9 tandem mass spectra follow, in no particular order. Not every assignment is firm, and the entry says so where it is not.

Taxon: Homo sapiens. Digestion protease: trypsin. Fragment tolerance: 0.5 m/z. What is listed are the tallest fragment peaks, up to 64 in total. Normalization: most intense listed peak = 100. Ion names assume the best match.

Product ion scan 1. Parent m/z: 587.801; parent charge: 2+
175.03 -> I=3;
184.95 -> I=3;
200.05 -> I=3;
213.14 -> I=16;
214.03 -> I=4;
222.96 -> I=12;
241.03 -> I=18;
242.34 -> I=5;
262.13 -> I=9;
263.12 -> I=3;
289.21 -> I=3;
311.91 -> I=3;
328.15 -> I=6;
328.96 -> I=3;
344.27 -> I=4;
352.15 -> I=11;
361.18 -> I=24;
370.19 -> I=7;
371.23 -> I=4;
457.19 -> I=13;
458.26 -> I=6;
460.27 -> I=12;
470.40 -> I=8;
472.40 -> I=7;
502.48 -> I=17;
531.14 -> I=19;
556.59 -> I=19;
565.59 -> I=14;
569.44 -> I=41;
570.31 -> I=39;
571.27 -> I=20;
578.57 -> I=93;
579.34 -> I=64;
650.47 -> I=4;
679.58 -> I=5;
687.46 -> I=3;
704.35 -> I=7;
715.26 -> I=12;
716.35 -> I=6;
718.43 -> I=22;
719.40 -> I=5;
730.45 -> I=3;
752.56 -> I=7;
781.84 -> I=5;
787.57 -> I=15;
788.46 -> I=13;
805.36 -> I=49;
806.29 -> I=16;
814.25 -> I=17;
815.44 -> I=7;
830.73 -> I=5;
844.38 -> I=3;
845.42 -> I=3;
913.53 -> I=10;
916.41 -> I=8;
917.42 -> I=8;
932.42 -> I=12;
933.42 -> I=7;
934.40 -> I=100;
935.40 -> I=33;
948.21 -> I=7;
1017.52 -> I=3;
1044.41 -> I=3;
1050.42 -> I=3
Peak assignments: 175.03 = y1+ | 262.13 = y2+ | 361.18 = y3+ | 460.27 = y4+ | 718.43 = y6+ | 805.36 = y7+ | 934.40 = y8+ | 241.03 = b2+ | 370.19 = b3+ | 457.19 = b4+ | 715.26 = b6+ | 814.25 = b7+ | 913.53 = b8+ | 916.41 = y8-H2O+ | 917.42 = y8-NH3+ | 1017.52 = y9-H2O+ | 222.96 = b2-H2O+ | 352.15 = b3-H2O+ | 213.14 = a2+ | 578.57 = parent-H2O++ | 458.26 = b4+ 13C | 716.35 = b6+ 13C | 719.40 = y6+ 13C | 806.29 = y7+ 13C | 815.44 = b7+ 13C | 935.40 = y8+ 13C
Proposed sequence: [+26.0157]-ITESEEVVSR, probability 0.60
Neutral mass: 1173.587 Da

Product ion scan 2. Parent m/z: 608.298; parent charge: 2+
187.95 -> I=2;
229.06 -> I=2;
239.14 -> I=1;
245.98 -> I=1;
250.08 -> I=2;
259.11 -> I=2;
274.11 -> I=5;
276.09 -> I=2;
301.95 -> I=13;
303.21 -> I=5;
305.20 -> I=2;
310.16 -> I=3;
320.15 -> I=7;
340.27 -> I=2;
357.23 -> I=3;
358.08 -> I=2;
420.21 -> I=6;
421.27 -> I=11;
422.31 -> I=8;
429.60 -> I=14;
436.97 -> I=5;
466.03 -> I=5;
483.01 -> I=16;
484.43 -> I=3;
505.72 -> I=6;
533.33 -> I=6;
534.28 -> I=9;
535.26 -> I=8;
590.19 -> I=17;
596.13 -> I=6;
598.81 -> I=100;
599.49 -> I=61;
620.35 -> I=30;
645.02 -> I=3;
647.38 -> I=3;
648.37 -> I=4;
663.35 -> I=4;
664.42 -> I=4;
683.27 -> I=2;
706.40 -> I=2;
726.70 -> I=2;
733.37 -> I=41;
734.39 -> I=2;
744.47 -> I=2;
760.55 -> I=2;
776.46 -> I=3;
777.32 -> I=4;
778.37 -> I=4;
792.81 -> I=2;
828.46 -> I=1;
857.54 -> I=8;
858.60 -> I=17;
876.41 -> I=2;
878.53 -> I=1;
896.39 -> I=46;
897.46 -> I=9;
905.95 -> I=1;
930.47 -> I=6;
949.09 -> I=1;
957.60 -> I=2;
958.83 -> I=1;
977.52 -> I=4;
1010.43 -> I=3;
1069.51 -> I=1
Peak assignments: 305.20 = y3+ | 420.21 = y4+ | 533.33 = y5+ | 620.35 = y6+ | 733.37 = y7+ | 896.39 = y8+ | 1010.43 = y9+ | 505.72 = y9++ | 320.15 = b2+ | 483.01 = b3+ | 596.13 = b4+ | 683.27 = b5+ | 1069.51 = b9+ | 303.21 = b2-NH3+ | 466.03 = b3-NH3+ | 778.37 = b6-H2O+ | 301.95 = b2-H2O+ or y6-H2O++ | 598.81 = parent-H2O++ | 734.39 = y7+ 13C | 897.46 = y8+ 13C
Proposed sequence: [+42.0106]-YNYLSLDSAK, probability 0.70
Neutral mass: 1214.581 Da

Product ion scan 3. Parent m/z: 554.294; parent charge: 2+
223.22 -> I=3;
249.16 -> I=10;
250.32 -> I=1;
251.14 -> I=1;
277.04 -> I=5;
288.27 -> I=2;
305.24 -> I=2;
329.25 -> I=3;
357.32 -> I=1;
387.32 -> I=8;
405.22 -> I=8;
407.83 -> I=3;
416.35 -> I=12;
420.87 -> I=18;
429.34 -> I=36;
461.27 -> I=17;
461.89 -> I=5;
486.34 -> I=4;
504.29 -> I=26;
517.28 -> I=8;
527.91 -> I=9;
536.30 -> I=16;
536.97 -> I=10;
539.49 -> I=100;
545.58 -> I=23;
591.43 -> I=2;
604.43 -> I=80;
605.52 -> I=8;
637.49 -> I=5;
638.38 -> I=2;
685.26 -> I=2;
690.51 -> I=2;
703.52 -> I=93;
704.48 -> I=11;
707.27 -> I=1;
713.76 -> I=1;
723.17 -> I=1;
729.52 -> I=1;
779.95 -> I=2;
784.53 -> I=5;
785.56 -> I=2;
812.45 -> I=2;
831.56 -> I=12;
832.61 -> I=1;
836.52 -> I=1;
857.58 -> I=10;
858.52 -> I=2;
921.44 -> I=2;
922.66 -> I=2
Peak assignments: 329.25 = y3+ | 416.35 = y4+ | 517.28 = y5+ | 604.43 = y6+ | 703.52 = y7+ | 831.56 = y8+ | 277.04 = b2+ | 405.22 = b3+ | 504.29 = b4+ | 591.43 = b5+ | 387.32 = b3-H2O+ | 486.34 = b4-H2O+ | 249.16 = a2+ | 545.58 = parent-H2O++ | 605.52 = y6+ 13C | 704.48 = y7+ 13C | 832.61 = y8+ 13C
Proposed sequence: [+26.0157]-SYKVSTSGPR, probability 0.65
Neutral mass: 1106.573 Da

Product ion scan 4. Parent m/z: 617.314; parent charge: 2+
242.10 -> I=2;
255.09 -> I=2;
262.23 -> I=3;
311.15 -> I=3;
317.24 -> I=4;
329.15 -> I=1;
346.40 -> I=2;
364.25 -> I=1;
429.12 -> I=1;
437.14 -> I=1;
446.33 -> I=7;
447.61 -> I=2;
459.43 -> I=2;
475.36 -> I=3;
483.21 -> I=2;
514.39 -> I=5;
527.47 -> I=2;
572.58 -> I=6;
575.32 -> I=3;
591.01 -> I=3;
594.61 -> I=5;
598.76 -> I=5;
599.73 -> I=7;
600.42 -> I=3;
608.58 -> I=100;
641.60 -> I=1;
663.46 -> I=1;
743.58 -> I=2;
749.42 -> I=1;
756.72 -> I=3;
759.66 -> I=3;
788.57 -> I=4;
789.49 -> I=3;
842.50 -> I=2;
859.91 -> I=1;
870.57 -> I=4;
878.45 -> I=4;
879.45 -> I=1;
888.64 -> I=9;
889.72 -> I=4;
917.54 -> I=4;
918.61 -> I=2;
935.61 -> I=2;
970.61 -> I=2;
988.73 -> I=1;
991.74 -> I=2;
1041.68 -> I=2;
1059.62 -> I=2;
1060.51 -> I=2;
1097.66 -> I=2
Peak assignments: 317.24 = y3+ | 446.33 = y4+ | 575.32 = y5+ | 759.66 = y7+ | 888.64 = y8+ | 475.36 = b3+ | 788.57 = b6+ | 917.54 = b7+ | 870.57 = y8-H2O+ | 970.61 = b8-H2O+ | 608.58 = parent-H2O++ | 889.72 = y8+ 13C | 918.61 = b7+ 13C
Proposed sequence: [+42.0106]-FRELAEEAAR, probability 0.80
Neutral mass: 1232.613 Da

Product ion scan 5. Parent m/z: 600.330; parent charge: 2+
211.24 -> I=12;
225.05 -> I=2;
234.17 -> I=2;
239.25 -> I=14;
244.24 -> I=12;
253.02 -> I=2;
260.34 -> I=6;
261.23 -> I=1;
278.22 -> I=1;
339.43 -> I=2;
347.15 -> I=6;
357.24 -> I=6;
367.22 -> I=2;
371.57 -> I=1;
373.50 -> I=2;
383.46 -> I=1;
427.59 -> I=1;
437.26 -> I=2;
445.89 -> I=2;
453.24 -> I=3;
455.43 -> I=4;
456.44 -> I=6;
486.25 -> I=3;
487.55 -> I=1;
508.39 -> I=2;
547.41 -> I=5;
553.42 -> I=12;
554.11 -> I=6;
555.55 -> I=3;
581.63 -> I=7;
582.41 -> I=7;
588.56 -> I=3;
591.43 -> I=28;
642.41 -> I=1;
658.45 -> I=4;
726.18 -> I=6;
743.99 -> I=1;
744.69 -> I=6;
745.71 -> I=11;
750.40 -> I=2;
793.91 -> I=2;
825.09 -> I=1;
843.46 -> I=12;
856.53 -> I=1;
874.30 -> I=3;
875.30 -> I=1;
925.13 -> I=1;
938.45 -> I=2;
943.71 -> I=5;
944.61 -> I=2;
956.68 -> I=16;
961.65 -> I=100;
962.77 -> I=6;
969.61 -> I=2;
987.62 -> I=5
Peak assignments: 244.24 = y2+ | 357.24 = y3+ | 456.44 = y4+ | 658.45 = y6+ | 745.71 = y7+ | 373.50 = y7++ | 961.65 = y9+ | 239.25 = b2+ | 455.43 = b4+ | 843.46 = b8+ | 956.68 = b9+ | 339.43 = y3-H2O+ | 553.42 = y5-H2O+ | 943.71 = y9-H2O+ | 437.26 = b4-H2O+ | 211.24 = a2+ | 591.43 = parent-H2O++ | 962.77 = y9+ 13C
Proposed sequence: [+26.0157]-LVSESSDVLPK, probability 0.75
Neutral mass: 1198.645 Da

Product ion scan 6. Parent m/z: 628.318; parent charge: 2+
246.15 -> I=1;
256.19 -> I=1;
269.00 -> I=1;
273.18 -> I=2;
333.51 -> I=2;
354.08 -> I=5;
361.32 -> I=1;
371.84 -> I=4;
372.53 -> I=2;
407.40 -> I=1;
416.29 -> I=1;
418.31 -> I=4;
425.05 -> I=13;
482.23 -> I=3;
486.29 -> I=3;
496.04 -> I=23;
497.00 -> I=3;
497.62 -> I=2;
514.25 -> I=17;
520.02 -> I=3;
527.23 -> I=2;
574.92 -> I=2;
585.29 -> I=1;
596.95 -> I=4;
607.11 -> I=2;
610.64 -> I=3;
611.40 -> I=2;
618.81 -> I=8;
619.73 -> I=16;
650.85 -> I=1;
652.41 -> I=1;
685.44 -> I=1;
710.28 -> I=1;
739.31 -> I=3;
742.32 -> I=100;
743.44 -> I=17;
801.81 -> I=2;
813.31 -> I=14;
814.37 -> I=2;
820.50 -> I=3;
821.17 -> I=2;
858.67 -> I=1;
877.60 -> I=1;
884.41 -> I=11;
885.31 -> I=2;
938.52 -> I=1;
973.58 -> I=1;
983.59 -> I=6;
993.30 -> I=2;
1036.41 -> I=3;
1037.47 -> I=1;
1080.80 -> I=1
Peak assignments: 418.31 = y4+ | 742.32 = y8+ | 813.31 = y9+ | 884.41 = y10+ | 983.59 = y11+ | 514.25 = b5+ | 739.31 = b8+ | 354.08 = b3-H2O+ | 425.05 = b4-H2O+ | 496.04 = b5-H2O+ | 820.50 = b9-H2O+ | 486.29 = a5+ | 497.00 = b5-H2O+ 13C | 743.44 = y8+ 13C | 814.37 = y9+ 13C | 885.31 = y10+ 13C
Proposed sequence: E[+14.0157]EVAAPGAVGGER, probability 0.45 or EE[+14.0157]VAAPGAVGGER, probability 0.45
The fragments leave the site open.
From protein: Protein FAM83H (FAM83H, Q6ZRV2)
Neutral mass: 1254.621 Da

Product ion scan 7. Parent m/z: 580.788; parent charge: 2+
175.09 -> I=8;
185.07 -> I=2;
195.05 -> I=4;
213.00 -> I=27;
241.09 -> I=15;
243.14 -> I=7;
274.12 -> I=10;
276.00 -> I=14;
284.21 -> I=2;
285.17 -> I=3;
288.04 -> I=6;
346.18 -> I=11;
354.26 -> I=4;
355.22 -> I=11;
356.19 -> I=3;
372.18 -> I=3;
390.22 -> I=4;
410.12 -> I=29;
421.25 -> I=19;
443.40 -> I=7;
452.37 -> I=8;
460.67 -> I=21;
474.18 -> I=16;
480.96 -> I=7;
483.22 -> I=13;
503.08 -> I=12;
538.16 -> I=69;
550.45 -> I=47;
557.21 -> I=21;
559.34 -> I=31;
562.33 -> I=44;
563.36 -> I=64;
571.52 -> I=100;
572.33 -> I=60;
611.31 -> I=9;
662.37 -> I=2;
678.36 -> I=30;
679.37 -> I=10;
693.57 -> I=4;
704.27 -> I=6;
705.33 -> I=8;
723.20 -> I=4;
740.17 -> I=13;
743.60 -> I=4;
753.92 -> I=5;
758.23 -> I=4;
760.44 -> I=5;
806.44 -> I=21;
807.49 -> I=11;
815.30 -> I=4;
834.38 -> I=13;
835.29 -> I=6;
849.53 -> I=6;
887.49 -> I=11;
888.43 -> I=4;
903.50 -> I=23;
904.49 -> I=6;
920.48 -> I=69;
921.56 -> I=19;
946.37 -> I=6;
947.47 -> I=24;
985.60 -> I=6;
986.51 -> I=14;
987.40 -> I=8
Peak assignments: 175.09 = y1+ | 274.12 = y2+ | 421.25 = y3+ | 550.45 = y4+ | 678.36 = y5+ | 806.44 = y6+ | 920.48 = y7+ | 460.67 = y7++ | 241.09 = b2+ | 355.22 = b3+ | 483.22 = b4+ | 611.31 = b5+ | 887.49 = b7+ | 986.51 = b8+ | 903.50 = y7-NH3+ | 723.20 = b6-NH3+ | 213.00 = a2+ | 571.52 = parent-H2O++ | 356.19 = b3+ 13C | 679.37 = y5+ 13C | 807.49 = y6+ 13C | 888.43 = b7+ 13C | 904.49 = y7-NH3+ 13C | 921.56 = y7+ 13C | 987.40 = b8+ 13C
Proposed sequence: [+26.0157]-DVNQQEFVR, probability 0.80
Neutral mass: 1159.561 Da

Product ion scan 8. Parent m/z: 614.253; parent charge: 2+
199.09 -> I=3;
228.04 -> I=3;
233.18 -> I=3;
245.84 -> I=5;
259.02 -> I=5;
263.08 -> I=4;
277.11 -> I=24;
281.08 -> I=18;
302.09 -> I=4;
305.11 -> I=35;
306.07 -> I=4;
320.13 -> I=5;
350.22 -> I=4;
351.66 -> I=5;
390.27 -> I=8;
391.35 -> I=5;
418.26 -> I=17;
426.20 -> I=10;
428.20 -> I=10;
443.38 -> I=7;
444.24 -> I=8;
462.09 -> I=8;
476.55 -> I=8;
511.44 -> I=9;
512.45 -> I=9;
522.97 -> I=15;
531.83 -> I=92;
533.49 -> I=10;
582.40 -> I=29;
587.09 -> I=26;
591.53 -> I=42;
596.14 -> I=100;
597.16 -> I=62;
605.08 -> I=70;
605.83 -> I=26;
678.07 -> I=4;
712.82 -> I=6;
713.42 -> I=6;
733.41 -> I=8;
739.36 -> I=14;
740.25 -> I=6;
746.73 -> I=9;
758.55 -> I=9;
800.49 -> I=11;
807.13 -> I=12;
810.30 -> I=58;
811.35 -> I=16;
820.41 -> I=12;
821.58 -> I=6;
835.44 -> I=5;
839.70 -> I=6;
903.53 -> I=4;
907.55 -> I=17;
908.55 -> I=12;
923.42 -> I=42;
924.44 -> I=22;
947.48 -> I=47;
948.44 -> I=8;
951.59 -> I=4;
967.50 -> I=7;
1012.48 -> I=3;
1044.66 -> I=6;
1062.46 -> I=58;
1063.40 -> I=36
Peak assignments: 281.08 = y2+ | 428.20 = y3+ | 739.36 = y6+ | 810.30 = y7+ | 923.42 = y8+ | 305.11 = b2+ | 418.26 = b3+ | 713.42 = b6+ | 800.49 = b7+ | 947.48 = b8+ | 1062.46 = b9+ | 531.83 = b9++ | 263.08 = y2-H2O+ | 277.11 = a2+ | 390.27 = a3+ | 605.08 = parent-H2O++ | 740.25 = y6+ 13C | 811.35 = y7+ 13C | 924.44 = y8+ 13C | 948.44 = b8+ 13C | 1063.40 = b9+ 13C
Proposed sequence: [+26.0157]-DYLAHSSM[+15.9949]DF, probability 0.70
Neutral mass: 1226.491 Da

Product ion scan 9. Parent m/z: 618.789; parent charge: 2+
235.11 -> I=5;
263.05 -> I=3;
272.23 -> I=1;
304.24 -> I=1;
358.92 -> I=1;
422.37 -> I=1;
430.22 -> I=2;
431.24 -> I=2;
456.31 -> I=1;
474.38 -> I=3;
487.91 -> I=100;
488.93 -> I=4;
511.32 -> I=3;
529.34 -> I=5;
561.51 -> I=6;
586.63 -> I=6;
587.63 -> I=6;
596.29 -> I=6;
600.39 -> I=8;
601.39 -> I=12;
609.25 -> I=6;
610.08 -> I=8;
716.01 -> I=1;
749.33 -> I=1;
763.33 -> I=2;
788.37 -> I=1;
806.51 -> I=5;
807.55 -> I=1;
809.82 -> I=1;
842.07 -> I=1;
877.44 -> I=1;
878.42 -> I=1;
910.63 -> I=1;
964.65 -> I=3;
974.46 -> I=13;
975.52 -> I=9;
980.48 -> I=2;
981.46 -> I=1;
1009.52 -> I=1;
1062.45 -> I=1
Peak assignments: 474.38 = y4+ | 806.51 = y8+ | 974.46 = y10+ | 487.91 = y10++ | 263.05 = b2+ | 235.11 = a2+ | 807.55 = y8+ 13C | 975.52 = y10+ 13C
Proposed sequence: M[+31.9898]VPAGM[+15.9949]GAGLER, probability 0.90
Bonds covered: 3 of 11
From protein: Heterogeneous nuclear ribonucleoprotein M (HNRNPM, P52272)
Neutral mass: 1235.563 Da